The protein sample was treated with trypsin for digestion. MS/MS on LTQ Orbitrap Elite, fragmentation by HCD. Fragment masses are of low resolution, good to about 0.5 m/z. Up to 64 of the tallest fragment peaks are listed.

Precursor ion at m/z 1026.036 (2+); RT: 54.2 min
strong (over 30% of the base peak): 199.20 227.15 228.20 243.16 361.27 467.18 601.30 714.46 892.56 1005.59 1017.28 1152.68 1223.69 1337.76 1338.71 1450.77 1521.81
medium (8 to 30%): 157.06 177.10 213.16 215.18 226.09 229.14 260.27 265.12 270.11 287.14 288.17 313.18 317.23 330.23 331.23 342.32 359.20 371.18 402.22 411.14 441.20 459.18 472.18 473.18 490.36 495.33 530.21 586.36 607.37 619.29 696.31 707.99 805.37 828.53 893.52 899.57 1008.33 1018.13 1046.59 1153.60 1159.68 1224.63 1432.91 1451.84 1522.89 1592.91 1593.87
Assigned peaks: 260.27 = y2, 361.27 = y3, 490.36 = y4, 619.29 = y5, 805.37 = y7, 892.56 = y8, 1005.59 = y9, 1152.68 = y10, 1223.69 = y11, 1337.76 = y12, 1450.77 = y13, 1521.81 = y14, 1592.91 = y15, 243.16 = b2, 330.23 = b3, 459.18 = b4, 530.21 = b5, 601.30 = b6, 714.46 = b7, 828.53 = b8, 899.57 = b9, 1046.59 = b10, 1159.68 = b11, 226.09 = b2-NH3, 313.18 = b3-NH3, 441.20 = b4-H2O, 696.31 = b7-H2O, 215.18 = a2, 1017.28 = parent-H2O(2+), 893.52 = y8+i, 1153.60 = y10+i, 1224.63 = y11+i, 1338.71 = y12+i, 1451.84 = y13+i, 1522.89 = y14+i, 1593.87 = y15+i
Top candidate: KNSEAALNAFISSVEETLK, secure, 99%
Chemical formula: C89H147N23O32
Intensity explained: 60%
Bond coverage: 15 of 18
Protein match: Histone family protein DNA-binding protein (Ccel_2424, B8I5L8)
Species: Ruminiclostridium cellulolyticum
Neutral mass: 2050.057 Da
Order not shown by the fragments: K1-N2, S13-V14, L18-K19